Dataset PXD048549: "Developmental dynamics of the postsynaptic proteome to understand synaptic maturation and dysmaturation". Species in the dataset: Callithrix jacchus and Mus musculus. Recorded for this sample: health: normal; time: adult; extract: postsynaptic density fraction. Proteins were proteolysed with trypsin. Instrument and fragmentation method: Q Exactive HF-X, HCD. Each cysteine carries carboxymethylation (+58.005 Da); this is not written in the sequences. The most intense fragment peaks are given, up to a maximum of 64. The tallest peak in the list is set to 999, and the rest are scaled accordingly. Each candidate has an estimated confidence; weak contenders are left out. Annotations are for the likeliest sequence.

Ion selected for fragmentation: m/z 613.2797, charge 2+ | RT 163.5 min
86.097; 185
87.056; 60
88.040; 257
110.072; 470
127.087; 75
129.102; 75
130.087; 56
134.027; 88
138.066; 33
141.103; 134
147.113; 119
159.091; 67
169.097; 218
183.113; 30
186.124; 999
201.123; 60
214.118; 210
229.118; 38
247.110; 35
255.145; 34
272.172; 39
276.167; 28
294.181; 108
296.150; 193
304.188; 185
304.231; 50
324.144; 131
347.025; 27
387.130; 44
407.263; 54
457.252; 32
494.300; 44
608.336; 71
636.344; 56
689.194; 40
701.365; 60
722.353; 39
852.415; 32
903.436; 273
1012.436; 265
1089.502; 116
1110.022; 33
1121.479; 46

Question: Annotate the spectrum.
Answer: {"y1 +K": 147.113, "y2 +F": 294.181, "y3 +L": 407.263, "y4 +S": 494.300, "y5 +N": 608.336, "y8 +CNE": 1012.436, "b2 +NV": 214.118, "y1-H2O": 129.102, "y1-NH3": 130.087, "a1": 87.056, "a2": 186.124, "int. SL-H2O": 183.113, "int. SL": 201.123, "imm(L/I)": 86.097}

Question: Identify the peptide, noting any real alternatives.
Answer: NVCNENSLFK
Match confidence: near certain, 99%

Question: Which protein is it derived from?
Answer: Clathrin heavy chain 1 (Cltc, Q68FD5, Mus musculus), residues 932 to 941; the same sequence is also encoded elsewhere (other genes: 2).

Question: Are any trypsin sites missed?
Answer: No missed sites.

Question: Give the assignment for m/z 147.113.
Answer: The annotation at m/z 147.113 is y1, which stands for the last residue (K), charge 1+.